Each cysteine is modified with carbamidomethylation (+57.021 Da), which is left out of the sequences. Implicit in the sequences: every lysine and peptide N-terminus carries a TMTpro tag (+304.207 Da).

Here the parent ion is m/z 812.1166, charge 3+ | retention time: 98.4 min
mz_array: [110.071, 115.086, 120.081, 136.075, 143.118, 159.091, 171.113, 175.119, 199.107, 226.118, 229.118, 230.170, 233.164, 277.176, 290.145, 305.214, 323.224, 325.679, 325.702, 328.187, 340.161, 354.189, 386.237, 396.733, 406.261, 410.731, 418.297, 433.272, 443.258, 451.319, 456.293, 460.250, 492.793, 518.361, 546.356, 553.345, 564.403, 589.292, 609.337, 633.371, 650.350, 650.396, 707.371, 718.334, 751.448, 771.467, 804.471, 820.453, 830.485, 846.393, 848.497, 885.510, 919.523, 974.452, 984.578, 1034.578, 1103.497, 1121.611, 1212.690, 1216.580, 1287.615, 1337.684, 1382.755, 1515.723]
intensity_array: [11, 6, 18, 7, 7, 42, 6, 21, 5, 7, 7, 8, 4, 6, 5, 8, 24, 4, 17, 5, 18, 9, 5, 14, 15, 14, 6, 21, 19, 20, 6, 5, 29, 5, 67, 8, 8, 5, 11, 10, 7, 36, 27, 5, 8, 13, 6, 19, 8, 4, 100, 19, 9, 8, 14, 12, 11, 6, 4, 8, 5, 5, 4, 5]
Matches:
1) QLPQNVLDTSWPTPPPALR | secure, 99%
PTMs: only the fixed ones
Share of listed intensity explained: 57%
Cleavages seen: 15 of 18
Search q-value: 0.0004
Source protein: Unconventional myosin-Ic (MYO1C, O00159)
Precursor neutral mass: 2433.328 Da
Order not shown by the fragments: P3-Q4, P16-L18
Peak annotations: 159.091 -> imm. W; 171.113 -> int(PT-CO); 175.119 -> y1; 199.107 -> int(PT); 226.118 -> int(PQ); 229.118 -> int(LD); 277.176 -> y5++; 305.214 -> cleaved tag; 325.702 -> y6++; 328.187 -> int(VLD); 340.161 -> int(PQN); 433.272 -> b1; 456.293 -> y4; 518.361 -> a2; 546.356 -> b2; 553.345 -> y5; 633.371 -> y6-NH3; 650.396 -> y6; 751.448 -> y7; 771.467 -> b4; 830.485 -> y8-H2O; 848.497 -> y8; 885.510 -> b5; 984.578 -> b6; 1034.578 -> y9; 1121.611 -> y10; 1212.690 -> b8; 1337.684 -> y12; 1382.755 -> b10-H2O

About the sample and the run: The sample was taken from Homo sapiens. The protease used was trypsin. MS instrument: Orbitrap Exploris 480 | fragmentation: HCD.